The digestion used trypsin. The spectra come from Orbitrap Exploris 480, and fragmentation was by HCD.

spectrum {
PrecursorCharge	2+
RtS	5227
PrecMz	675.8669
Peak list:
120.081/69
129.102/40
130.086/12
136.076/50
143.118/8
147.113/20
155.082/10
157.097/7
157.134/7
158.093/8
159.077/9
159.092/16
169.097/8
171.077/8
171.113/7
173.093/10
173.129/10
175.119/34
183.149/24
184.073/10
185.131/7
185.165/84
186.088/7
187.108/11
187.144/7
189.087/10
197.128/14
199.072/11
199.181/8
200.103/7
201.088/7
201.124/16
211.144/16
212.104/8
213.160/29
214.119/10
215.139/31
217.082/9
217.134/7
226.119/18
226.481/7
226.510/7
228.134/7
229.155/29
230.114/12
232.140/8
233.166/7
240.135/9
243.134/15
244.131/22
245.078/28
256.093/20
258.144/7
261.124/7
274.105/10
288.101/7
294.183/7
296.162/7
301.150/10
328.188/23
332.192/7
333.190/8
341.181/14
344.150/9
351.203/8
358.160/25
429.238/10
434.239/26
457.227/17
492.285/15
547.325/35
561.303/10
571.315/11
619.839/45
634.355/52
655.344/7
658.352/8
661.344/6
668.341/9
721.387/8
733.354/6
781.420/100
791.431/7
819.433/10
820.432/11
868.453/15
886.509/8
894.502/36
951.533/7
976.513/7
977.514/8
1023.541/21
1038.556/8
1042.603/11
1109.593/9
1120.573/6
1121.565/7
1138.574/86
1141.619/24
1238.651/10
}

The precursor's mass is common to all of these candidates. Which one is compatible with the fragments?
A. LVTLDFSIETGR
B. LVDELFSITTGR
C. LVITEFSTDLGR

It is B, LVDELFSITTGR. The counts of b and y ions that match are 5 for A, 13 for B and 5 for C.

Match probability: 0.99
Fragment matches: 120.081 is imm(F), 158.093 is y1-NH3, 175.119 is y1, 185.165 is a2, 213.160 is b2, 232.140 is y2, 328.188 is b3, 333.190 is y3, 358.160 is int(DEL), 429.238 is a4, 434.239 is y4, 457.227 is b4, 547.325 is y5, 634.355 is y6, 781.420 is y7, 894.502 is y8, 1023.541 is y9, 1120.573 is y10-H2O, 1121.565 is y10-NH3, 1138.574 is y10